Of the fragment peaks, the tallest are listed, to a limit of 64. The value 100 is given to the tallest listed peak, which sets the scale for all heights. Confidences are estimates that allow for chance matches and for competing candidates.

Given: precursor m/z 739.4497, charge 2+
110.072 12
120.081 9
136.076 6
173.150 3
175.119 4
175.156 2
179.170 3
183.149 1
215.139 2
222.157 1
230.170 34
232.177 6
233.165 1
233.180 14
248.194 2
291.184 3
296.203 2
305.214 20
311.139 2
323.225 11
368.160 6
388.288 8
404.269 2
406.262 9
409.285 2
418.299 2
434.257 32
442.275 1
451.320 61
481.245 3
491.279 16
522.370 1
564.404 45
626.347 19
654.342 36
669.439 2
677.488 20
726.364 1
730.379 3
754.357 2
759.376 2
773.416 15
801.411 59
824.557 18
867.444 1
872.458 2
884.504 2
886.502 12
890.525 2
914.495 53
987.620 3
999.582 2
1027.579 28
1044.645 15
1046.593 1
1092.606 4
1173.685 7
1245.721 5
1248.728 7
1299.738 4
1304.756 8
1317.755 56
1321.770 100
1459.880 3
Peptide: [TMTpro]-EGYFILK[TMTpro]
Conf.: 0.99
Molecular formula: C59[13C]14H114N10[15N]4O17; Intensity explained: 60%; Bonds covered: 6 of 6; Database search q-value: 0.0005; Species: Python bivittatus; Order not fixed by the main ion series: none
Peak annotations: {"y1": 451.320, "b4": 801.411, "b5": 914.495, "y2": 564.404, "b3": 654.342, "b1": 434.257, "b6": 1027.579, "y3": 677.488, "tag ion": 305.214, "a3": 626.347, "y4": 824.557, "b2": 491.279, "y6": 1044.645, "a4": 773.416, "a5": 886.502, "Imm-F": 120.081, "a1": 406.262, "int GYF": 368.160, "Imm-Y": 136.076, "int GYFI": 481.245, "y5": 987.620, "a6": 999.582, "y4-17^2+": 404.269, "int YF": 311.139}

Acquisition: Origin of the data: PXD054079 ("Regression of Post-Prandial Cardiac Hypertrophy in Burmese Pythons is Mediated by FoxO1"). Material from Python bivittatus was analysed. Sample details: material: heart ventricle tissue; mixed: pooled feeding timepoints (TMT multiplex). Cleaved with trypsin. Recorded on Q Exactive HF-X. Fragment peaks have been charge-reduced to 1+ wherever their charge could be determined.